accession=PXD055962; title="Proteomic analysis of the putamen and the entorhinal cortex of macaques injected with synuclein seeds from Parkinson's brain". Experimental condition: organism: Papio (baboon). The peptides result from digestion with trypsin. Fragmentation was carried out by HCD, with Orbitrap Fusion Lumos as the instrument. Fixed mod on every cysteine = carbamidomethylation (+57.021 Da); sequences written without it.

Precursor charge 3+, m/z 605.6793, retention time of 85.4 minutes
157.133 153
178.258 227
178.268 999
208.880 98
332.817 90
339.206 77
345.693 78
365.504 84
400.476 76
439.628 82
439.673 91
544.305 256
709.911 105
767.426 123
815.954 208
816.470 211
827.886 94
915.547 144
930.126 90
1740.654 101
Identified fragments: 816.470 y7, 915.547 y8, 709.911 y12++, 767.426 y13++, 815.954 y14++, 544.305 y14+++, 157.133 a2
What it could be:
1. LAPDFDKIVESLNLLK (fairly confident, 90%)
Mods: none
Monoisotopic mass: 1814.0190 Da
Mass error: -1.6 ppm
Explained intensity: 35%
Bond coverage: 5 of 15
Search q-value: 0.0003
Precursor neutral mass: 1814.016 Da